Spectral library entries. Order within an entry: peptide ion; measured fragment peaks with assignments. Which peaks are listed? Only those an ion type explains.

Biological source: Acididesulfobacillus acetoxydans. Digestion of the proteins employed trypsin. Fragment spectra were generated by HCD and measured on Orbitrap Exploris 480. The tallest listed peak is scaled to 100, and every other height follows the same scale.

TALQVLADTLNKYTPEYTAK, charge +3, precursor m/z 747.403
  101.072	16% (Q immonium)
  102.056	12% (E immonium)
  129.103	100% (y1-H2O)
  136.077	23% (Y immonium)
  145.098	35% (a2)
  147.114	16% (y1)
  173.093	56% (b2)
  200.140	10% (y2-H2O)
  286.178	14% (b3)
  297.158	16% (y5-H2O^2)
  319.199	12% (y3)
  414.236	11% (b4)
  708.363	29% (y6)
  714.878	15% (y12^2)
  807.908	18% (y14^2)
  809.422	23% (y7)
  864.454	44% (y15^2)
  913.983	41% (y16^2)
  914.487	56% (y16^2 M+1)
  969.499	24% (y17-NH3^2)
  972.479	22% (y8)
  978.014	20% (y17^2)
  978.511	28% (y17^2 M+1)
  1034.553	10% (y18^2)
  1035.060	19% (y18^2 M+1)
  1100.581	9% (y9)
Match confidence: 0.99